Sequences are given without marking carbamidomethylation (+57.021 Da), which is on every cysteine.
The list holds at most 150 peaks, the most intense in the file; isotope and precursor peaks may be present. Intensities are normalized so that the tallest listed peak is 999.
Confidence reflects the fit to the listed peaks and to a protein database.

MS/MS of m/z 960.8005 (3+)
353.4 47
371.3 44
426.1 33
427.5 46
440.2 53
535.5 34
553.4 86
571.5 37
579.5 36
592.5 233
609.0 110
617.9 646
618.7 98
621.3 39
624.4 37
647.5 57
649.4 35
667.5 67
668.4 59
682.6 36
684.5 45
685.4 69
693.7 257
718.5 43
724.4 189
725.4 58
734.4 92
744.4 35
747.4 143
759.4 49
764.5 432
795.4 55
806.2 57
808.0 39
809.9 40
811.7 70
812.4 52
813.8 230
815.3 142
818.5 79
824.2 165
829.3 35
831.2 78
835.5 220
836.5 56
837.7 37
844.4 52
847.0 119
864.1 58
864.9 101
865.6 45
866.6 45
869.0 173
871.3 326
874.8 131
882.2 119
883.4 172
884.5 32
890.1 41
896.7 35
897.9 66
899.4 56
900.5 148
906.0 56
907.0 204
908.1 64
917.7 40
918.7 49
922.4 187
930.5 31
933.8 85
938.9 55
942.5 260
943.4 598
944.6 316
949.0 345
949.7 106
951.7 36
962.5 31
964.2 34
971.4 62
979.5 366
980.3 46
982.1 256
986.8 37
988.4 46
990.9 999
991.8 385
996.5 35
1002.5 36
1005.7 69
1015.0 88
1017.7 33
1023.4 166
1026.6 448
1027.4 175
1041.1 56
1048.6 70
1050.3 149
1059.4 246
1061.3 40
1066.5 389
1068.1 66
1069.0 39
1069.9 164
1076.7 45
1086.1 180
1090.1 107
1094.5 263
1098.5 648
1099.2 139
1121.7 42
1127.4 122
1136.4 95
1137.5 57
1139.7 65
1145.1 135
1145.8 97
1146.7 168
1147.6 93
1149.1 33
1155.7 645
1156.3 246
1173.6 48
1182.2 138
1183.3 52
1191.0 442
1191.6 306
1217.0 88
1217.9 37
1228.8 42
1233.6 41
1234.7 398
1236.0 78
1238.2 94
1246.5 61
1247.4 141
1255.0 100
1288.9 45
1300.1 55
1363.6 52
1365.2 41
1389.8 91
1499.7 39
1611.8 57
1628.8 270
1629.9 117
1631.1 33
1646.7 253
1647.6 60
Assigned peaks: 592.5: y(6)+ | 617.9: y(14)++ | 685.4: b(6)+ | 693.7: y(7)+ | 724.4: b(7)-H2O+ | 759.4: b(15)++ | 764.5: y(8)+ | 812.4: b(8)-NH3+ | 824.2: b(16)++ | 829.3: b(8)+ | 835.5: y(9)+ | 836.5: y(9)+ isotope | 871.3: y(18)++ | 883.4: b(9)-NH3+ | 884.5: b(9)-NH3+ isotope | 900.5: b(9)+ | 907.0: y(19)++ | 922.4: y(10)+ | 942.5: y(20)++ or b(19)-H2O++ | 979.5: y(11)+ | 980.3: y(11)+ isotope | 982.1: y(21)-H2O++ | 990.9: y(21)++ | 1023.4: b(21)++ | 1026.6: y(22)++ | 1048.6: y(12)-H2O+ | 1059.4: b(22)++ | 1066.5: y(12)+ | 1069.9: y(23)++ | 1094.5: b(23)++ | 1098.5: y(24)++ | 1139.7: b(12)+ | 1145.1: b(24)++ | 1146.7: y(25)-H2O++ | 1155.7: y(25)++ | 1191.0: y(26)++ | 1234.7: y(14)+ | 1363.6: y(15)+ | 1628.8: b(16)-H2O+ | 1629.9: b(16)-H2O+ isotope | 1646.7: b(16)+ | 1647.6: b(16)+ isotope
Sequence: EELQANGSAPAADK[Label:13C(6)]EEPASGSAATPAAAEK[Label:13C(6)] - firm, 99%
Modifications: a heavy SILAC label on K14 and a heavy SILAC label on K30; Calculated mass: 2879.3823 Da; Intensity explained: 53%; Bonds covered: 17 of 29; Protein match: Myristoylated alanine-rich C-kinase substrate (Marcks, P26645); Residues: 56-85; Organism: Mus musculus; Precursor neutral mass: 2879.380 Da

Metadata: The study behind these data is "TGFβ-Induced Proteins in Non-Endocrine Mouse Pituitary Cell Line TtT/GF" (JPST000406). Source organism: Mus musculus. Sample details: strain: TtT/GF; material: cultured cells; silac mix: vehicle (light) and TGFβ (heavy); fraction: fraction 2. The digest was prepared with trypsin. Analysis was carried out on LTQ Orbitrap. Fragments were measured at unit resolution, so match them within 0.5 m/z.